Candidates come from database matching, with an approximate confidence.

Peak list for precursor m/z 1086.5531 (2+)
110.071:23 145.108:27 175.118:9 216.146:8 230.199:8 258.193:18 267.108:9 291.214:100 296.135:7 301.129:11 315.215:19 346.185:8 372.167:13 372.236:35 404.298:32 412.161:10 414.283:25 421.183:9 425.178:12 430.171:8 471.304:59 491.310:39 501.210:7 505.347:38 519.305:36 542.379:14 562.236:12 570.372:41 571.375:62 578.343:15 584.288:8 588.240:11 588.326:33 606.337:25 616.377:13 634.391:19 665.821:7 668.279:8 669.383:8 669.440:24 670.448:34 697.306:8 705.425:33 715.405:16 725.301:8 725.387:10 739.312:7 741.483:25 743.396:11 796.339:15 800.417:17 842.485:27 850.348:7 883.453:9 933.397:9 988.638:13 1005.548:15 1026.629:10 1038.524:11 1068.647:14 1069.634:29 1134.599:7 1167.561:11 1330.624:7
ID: [iTRAQ4plex]-LNFSHGTHEYHAETIK[iTRAQ4plex]
Reliability: 99%
Formula: C92[13C]6H146N26[15N]2O28
Theoretical neutral mass: 2171.1003 Da
Explained intensity: 59%
Bonds covered: 14 of 15
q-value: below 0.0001
From protein: Pyruvate kinase PKM (Pkm, P52480)
Neutral mass: 2171.092 Da
Assignments: imm H at 110.071 | whole tag at 145.108 | a1 at 230.199 | b1 at 258.193 | int. HE at 267.108 | y1 at 291.214 | int. HGT at 296.135 | int. YH at 301.129 | int. FSH at 372.167 | b2 at 372.236 | y2 at 404.298 | int. HEY-H2O at 412.161 | int. GTHE at 425.178 | int. HEY at 430.171 | a3 at 491.310 | int. EYHA at 501.210 | y3 at 505.347 | b3 at 519.305 | a4 at 578.343 | b9^2 at 584.288 | b4-H2O at 588.326 | b4 at 606.337 | y4-H2O at 616.377 | y4 at 634.391 | b10^2 at 665.821 | y5 at 705.425 | a5 at 715.405 | b5-H2O at 725.387 | b5 at 743.396 | b6 at 800.417 | y6 at 842.485 | b7-H2O at 883.453 | y7 at 1005.548 | b8 at 1038.524 | y8 at 1134.599 | b9 at 1167.561 | b10 at 1330.624

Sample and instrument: Sample: Mus musculus. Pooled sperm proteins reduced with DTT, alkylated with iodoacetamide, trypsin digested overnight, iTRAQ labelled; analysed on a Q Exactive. Proteolytic enzyme: trypsin. Instrument = Q Exactive.